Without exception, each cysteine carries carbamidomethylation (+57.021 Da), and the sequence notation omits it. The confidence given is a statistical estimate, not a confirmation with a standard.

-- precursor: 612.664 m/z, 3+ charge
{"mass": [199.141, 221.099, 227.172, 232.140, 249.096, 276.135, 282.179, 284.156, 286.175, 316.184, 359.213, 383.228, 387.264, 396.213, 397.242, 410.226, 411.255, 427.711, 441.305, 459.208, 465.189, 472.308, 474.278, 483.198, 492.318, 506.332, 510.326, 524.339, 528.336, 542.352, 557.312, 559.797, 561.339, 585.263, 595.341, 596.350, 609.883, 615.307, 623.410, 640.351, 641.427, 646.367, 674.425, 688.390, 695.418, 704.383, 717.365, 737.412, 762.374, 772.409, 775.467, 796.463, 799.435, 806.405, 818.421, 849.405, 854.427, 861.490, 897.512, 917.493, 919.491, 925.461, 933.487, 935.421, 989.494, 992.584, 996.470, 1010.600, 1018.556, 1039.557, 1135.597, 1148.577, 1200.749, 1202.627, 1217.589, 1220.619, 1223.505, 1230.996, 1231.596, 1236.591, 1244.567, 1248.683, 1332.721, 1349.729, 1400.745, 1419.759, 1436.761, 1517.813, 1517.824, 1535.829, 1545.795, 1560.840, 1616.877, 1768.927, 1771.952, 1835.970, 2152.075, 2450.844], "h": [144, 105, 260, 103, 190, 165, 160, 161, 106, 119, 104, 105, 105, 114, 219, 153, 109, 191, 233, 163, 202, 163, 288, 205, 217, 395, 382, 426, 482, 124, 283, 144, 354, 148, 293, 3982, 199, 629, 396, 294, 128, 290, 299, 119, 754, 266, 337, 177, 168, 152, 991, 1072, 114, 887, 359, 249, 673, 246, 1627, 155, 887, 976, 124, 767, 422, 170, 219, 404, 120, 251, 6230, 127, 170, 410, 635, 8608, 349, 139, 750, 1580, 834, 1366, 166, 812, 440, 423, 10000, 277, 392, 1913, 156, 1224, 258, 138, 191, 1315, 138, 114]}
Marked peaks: y5 at 646.367 | y6 +C at 806.405 | y7 +L at 919.491 | y8 +V at 1018.556 | y10++ +FN at 640.351 | b2 +M[Oxidation]K at 276.135 | b5 +PAL at 557.312 | b6 +F at 704.383 | b7 +N at 818.421 | b8 +V at 917.493 | b13 at 1560.840 | b13-NH3++ at 772.409 | prec at 1835.970
Matches:
  M[Oxidation]KPALFNVLCEIKEK	90%
Molecular formula: C82H138N20O23S2; Calculated monoisotopic mass: 1834.9685 Da; Protein's organism: Mus musculus; Residues whose order the peaks leave open: M1-K2, P3-L5, E11-K13, E14-K15

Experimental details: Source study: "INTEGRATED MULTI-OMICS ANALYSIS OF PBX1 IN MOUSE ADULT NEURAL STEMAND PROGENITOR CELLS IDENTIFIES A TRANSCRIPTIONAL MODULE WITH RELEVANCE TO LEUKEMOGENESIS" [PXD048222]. This one is from Mus musculus. Peptides were generated by digestion with trypsin. Spectrometer: timsTOF Pro 2. Peaks come from MaxQuant's processed lists, in which most multiply charged fragments are given as 1+.